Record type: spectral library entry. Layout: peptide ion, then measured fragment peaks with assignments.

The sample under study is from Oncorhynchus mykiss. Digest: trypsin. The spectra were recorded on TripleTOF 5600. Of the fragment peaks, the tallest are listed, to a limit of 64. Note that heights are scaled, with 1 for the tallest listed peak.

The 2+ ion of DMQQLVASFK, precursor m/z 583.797
204.124: 0.16
205.111: 0.16
219.084: 0.83 = a2
228.147: 0.16
229.062: 0.25 = b2-H2O
229.145: 0.16
230.124: 0.16
233.165: 0.16
240.105: 0.33
246.125: 0.25
247.079: 0.17 = b2
276.162: 0.25 = y5++
294.186: 0.25 = y2
353.187: 0.25
375.142: 0.42 = b3
381.214: 0.33 = y3
452.240: 0.58
503.202: 0.25 = b4
538.248: 0.25
551.322: 0.58 = y5
567.287: 0.25
633.321: 0.41
657.371: 0.33
664.407: 1.00 = y6
665.397: 0.42
693.393: 0.25
724.404: 0.25
735.405: 0.33
744.368: 0.25
766.377: 0.25
792.452: 0.67 = y7
798.360: 0.25
817.377: 0.17
818.397: 0.17
880.449: 0.25
886.464: 0.33
903.502: 0.35 = y8-NH3
904.458: 0.16
920.523: 0.83 = y8
942.531: 0.33
986.455: 0.16
1006.500: 0.16
1016.481: 0.16
1019.480: 0.16
1028.458: 0.16
1041.601: 0.16
1061.535: 0.33
1166.527: 0.17
1467.500: 0.09
Confidence in the match: 0.99